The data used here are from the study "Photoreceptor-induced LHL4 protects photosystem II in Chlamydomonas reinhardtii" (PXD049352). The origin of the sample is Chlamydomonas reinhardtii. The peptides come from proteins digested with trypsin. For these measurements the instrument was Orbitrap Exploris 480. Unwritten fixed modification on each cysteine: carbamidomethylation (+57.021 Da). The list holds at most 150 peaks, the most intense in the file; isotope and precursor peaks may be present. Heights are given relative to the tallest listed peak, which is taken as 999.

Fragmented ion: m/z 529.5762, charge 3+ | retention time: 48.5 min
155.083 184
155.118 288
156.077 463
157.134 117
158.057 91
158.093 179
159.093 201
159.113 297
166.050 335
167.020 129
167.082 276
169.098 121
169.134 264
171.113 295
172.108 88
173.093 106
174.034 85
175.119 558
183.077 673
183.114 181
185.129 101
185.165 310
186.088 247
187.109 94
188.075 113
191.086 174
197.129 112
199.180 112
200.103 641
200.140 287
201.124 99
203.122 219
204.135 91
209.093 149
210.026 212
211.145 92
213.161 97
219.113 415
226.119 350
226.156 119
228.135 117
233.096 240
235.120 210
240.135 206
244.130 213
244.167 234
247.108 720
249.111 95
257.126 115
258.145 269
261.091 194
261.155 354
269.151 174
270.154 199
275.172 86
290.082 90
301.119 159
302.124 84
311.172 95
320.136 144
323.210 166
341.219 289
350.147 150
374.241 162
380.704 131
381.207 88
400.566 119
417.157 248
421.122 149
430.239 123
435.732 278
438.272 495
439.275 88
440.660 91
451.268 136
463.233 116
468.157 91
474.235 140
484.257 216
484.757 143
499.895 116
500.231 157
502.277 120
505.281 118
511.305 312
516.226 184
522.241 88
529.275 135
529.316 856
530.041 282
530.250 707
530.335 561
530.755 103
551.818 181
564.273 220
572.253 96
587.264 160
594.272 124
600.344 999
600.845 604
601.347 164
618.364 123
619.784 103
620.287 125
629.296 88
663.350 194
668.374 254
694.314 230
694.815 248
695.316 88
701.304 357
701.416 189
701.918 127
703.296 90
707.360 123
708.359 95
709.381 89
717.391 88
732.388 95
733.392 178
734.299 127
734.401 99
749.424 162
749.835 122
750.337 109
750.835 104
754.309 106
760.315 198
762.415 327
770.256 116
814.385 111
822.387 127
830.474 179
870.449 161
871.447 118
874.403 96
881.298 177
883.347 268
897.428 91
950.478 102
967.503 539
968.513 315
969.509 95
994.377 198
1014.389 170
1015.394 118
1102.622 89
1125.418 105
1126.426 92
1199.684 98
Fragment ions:
m/z 172.108: a2
m/z 183.077: b2-NH3
m/z 200.103: b2
m/z 244.130: y2-NH3
m/z 261.155: y2
m/z 374.241: y3
m/z 435.732: y7++
m/z 484.257: y8++
m/z 484.757: y8++ iso1
m/z 505.281: y4
m/z 564.273: y9++
m/z 618.364: y5
m/z 619.784: y10-H2O++
m/z 620.287: y10-NH3++
m/z 694.314: y11++
m/z 694.815: y11++ iso1
m/z 695.316: y11++ iso2
m/z 733.392: y6
m/z 734.401: y6 iso1
m/z 749.835: y12-NH3++
m/z 750.337: y12-NH3++ iso1
m/z 750.835: y12-NH3++ iso2
m/z 870.449: y7
m/z 871.447: y7 iso1
m/z 950.478: y8-NH3
m/z 967.503: y8
m/z 968.513: y8 iso1
m/z 969.509: y8 iso2
Possible peptides:
- AQMECPHDLMLNK (prob. 0.99)
Mods: only the fixed ones
Chemical formula: C65H107N19O21S3
Precursor error: +1.0 ppm
Explained intensity: 20%
Backbone bonds with an ion: 9 of 12
Protein match: VPS10 domain-containing protein (CHLRE_16g662250v5, A0A2K3CTL8)
Species: Chlamydomonas reinhardtii
Observed mass: 1585.707 Da
Residues the ladder does not order: A1-Q2, M3-E4, N12-K13
Further peaks fit a co-eluting peptide: GISMPPKQPDVPPPK, charge 3, m/z 529.96; its peaks: b2 171.113, y2 244.167, b3 258.145, y3 341.219, y4 438.272, y7 749.424, y10 1102.622, y11 1199.684